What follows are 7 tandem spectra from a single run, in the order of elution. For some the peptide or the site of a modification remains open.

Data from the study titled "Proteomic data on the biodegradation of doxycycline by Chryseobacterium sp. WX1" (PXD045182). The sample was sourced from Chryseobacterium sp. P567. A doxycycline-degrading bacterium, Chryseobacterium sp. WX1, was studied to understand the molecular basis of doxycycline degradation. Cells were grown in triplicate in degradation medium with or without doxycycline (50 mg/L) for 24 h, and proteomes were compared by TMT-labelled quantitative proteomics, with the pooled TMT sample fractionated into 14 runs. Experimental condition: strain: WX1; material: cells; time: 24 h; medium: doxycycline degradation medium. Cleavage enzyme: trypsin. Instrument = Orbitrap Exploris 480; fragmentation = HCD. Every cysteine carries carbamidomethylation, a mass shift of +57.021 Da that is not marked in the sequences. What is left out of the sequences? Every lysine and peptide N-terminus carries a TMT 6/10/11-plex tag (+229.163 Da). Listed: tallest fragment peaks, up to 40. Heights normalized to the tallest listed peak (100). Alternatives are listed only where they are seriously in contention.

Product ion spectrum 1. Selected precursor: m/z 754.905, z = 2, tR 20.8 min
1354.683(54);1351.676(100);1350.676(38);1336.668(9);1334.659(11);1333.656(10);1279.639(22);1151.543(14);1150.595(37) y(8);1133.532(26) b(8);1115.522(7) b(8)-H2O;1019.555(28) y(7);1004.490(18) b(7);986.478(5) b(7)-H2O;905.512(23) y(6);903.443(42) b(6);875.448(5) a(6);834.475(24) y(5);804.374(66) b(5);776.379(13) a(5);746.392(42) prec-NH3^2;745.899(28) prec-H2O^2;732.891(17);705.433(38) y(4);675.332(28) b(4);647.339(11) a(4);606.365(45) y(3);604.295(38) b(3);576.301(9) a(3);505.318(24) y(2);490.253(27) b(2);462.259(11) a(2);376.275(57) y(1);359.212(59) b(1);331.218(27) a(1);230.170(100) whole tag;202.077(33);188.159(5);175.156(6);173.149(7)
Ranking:
* EMNAEVTEK [99%]
Theoretical neutral mass: 1507.7958 Da | Explained intensity: 72% | Measured neutral mass: 1507.795 Da | Order taken from the database: none

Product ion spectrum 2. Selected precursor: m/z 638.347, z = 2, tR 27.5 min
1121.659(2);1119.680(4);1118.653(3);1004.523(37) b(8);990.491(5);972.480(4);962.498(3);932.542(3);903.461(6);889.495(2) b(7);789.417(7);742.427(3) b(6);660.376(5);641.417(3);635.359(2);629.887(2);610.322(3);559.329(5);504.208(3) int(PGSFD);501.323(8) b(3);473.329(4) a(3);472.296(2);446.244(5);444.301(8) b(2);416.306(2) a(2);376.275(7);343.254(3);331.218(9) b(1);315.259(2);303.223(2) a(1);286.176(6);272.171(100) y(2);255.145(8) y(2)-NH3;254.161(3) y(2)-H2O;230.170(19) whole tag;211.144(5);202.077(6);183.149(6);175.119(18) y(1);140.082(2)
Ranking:
* TLGPGSFDPR [99%]
Theoretical neutral mass: 1274.6822 Da | Explained intensity: 69% | Measured neutral mass: 1274.679 Da | Order taken from the database: P4-S6

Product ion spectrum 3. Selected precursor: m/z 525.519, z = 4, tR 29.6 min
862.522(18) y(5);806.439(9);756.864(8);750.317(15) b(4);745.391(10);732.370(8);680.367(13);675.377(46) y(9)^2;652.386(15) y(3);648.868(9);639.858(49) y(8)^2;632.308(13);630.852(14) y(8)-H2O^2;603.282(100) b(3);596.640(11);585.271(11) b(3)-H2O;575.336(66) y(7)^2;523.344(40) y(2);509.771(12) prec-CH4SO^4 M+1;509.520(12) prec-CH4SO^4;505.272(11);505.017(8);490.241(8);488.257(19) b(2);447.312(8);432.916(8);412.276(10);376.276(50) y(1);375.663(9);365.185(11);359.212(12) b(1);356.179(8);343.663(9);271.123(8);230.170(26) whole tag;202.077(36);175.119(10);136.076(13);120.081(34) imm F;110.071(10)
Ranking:
* EEDM[+15.9949]AEMRPIEFK [99%]
Theoretical neutral mass: 2098.0481 Da | Explained intensity: 69% | Measured neutral mass: 2098.047 Da | Order taken from the database: M7-R8, P9-I10

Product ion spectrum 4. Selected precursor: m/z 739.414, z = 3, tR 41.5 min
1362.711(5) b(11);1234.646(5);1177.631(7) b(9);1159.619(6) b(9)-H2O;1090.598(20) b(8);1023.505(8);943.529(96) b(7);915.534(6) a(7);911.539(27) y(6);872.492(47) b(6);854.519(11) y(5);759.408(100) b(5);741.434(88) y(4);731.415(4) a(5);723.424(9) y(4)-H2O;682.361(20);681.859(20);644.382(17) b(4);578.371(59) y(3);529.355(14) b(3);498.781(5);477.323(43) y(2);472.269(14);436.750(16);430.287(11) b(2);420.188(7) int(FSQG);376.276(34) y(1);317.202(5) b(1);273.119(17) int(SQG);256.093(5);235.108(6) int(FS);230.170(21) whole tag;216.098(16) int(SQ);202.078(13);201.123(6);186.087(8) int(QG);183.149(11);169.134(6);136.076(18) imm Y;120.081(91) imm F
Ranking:
* SIVDDLAFSQGIYTTK [99%]
Theoretical neutral mass: 2215.2142 Da | Explained intensity: 86% | Measured neutral mass: 2215.220 Da | Order taken from the database: none

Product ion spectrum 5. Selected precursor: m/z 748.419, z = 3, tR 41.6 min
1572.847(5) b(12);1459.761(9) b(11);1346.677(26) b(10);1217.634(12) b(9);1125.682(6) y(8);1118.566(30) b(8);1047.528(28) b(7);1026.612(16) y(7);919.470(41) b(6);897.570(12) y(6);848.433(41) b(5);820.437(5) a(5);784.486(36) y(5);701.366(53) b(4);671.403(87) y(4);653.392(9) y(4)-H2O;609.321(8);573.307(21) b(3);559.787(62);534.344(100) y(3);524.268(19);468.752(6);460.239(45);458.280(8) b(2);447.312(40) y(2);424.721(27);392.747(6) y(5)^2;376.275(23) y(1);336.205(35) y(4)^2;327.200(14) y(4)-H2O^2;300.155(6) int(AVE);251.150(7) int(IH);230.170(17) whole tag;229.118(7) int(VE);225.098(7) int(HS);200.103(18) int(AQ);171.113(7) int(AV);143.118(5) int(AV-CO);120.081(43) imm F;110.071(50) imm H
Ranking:
* IDDQFAQAVEIIHSAK [99%]
Theoretical neutral mass: 2242.2363 Da | Explained intensity: 83% | Measured neutral mass: 2242.235 Da | Order taken from the database: I1-D2

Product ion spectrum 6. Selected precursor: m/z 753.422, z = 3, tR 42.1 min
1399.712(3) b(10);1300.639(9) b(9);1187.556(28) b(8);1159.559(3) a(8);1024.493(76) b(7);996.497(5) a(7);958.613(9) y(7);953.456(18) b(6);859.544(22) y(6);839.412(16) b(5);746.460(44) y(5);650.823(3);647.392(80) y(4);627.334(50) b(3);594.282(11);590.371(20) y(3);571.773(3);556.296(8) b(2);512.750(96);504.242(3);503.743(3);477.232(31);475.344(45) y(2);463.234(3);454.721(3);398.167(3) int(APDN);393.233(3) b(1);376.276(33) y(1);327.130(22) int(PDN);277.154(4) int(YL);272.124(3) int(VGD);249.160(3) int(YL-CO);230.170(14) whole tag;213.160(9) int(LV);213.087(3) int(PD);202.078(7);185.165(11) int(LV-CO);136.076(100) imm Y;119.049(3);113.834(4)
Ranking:
* YYAPDNAYLVIVGDVK [99%]
Theoretical neutral mass: 2257.2400 Da | Explained intensity: 79% | Measured neutral mass: 2257.244 Da | Order taken from the database: P4-D5

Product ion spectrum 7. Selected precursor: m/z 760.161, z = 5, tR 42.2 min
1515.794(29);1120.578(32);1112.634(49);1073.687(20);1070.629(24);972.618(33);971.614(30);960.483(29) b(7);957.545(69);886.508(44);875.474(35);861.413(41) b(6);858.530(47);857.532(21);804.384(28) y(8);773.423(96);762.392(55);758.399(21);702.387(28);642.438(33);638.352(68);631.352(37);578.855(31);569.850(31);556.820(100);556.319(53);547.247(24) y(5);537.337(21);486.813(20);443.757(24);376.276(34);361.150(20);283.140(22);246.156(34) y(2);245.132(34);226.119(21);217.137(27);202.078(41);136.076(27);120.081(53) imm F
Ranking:
* ETNSAEVLLNQNVAPEQFDWDSFESGLDADAR [60%]
Measured neutral mass: 3795.769 Da